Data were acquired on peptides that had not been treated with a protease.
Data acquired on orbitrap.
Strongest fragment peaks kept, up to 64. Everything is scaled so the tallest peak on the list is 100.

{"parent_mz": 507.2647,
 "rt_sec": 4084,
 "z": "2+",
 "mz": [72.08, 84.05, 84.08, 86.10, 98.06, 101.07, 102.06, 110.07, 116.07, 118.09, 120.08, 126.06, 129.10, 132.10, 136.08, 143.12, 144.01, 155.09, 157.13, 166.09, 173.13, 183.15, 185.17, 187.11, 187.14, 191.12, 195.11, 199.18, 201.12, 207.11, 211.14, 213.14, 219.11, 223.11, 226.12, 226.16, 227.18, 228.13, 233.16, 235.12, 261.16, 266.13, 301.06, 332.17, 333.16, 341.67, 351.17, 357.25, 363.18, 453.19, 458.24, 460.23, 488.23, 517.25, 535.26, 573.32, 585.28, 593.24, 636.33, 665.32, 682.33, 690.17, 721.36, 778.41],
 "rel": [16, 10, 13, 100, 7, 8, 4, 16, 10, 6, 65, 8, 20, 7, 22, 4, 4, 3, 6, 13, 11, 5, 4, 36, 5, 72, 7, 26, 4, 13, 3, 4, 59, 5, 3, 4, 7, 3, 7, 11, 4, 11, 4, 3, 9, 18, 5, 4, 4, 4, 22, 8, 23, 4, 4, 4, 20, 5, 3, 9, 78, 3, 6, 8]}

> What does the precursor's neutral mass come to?
With 1.00728 as the proton mass, (m/z − 1.00728) × 2 = 1012.515 Da.

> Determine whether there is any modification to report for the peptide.
The answer is no.

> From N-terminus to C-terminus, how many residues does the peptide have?
Length: 9 residues.

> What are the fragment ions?
86.10 imm. L/I, 682.33 y6, 191.12 a2, 120.08 imm. F, 219.11 b2, 488.23 y4, 585.28 y5, 341.67 y6 2+, 110.07 imm. H, 166.09 y1, 266.13 internal HQ, 235.12 internal PH, 84.05 imm. Q-NH3, 333.16 y6-NH3 2+, 101.07 imm. Q, 460.23 internal PPHQ, 233.16 internal FL-CO, 195.11 internal PP, 183.15 internal LP-CO, 351.17 y3, 223.11 y2, 363.18 internal PHQ, 517.25 internal PPHQG, 261.16 internal FL, 211.14 internal LP

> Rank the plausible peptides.
AFLPPHQGF [99%]

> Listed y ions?
y1, y2, y3, y4, y5 and y6.